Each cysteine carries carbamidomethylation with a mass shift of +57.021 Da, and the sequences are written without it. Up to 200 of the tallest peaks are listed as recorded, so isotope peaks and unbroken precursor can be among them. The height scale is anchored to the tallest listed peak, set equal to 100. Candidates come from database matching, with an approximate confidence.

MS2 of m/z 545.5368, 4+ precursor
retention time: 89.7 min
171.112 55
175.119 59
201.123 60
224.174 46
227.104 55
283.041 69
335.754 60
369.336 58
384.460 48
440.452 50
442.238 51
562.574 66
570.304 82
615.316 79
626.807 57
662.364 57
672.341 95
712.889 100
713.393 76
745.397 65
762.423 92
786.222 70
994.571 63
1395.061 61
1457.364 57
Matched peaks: 175.119 is y1, 745.397 is y6, 570.304 is y9^2+, 662.364 is y11^2+, 712.889 is y12^2+, 762.423 is y13^2+, 713.393 is y12^2+ isotope
Best match: QSDPEVVTALTHRPWSLSR
Match confidence: probable
Alternative assignments: -
PTMs: none; Elemental formula: C95H151N29O30; Calculated mass: 2178.1182 Da; Matched intensity: 33%; Protein: Glycerophosphodiester phosphodiesterase 1 (GDE1, A0A671WCV3); Observed mass: 2178.118 Da

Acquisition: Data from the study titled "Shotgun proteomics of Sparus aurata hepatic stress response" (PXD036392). Origin (species): Sparus aurata. Recorded for this sample: material: liver; trial: overcrowding; time: 54 days. Digest: trypsin. Tandem mass spectra were obtained on Q Exactive.